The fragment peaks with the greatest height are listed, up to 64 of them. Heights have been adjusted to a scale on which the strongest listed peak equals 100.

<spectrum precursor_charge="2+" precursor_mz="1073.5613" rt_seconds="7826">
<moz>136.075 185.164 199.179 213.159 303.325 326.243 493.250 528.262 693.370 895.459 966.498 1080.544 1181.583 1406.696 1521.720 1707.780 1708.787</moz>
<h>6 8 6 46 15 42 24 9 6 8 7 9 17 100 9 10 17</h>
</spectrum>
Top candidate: VLLIDADPQTNATTSLGFNR
Reliability: 99%
Mods: none
Molecular formula: C93H152N26O32
Error: +0.7 ppm
Order not fixed by the main ion series: V1-L2, D5-A6, P8-Q9, S15-L16, G17-R20
Interpreted peaks: 1406.696 y13, 213.159 b2, 326.243 b3, 493.250 y4, 1181.583 y11, 1708.787 y16 13C, 1707.780 y16, 1521.720 y14, 1080.544 y10, 185.164 a2, 895.459 y8, 966.498 y9, 693.370 y6

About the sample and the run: Sample details: organism: microbial mat metagenome (Epsilon- and Gammaproteobacteria); material: filamentous microbial biofilm; setting: shallow-water marine gas vent, about 3 m depth; extract: total protein, Laemmli buffer and urea, in-gel trypsin digest; method: label-free nanoLC-MS/MS, C18, Q Exactive HF, data-dependent acquisition. Protein cleavage by trypsin.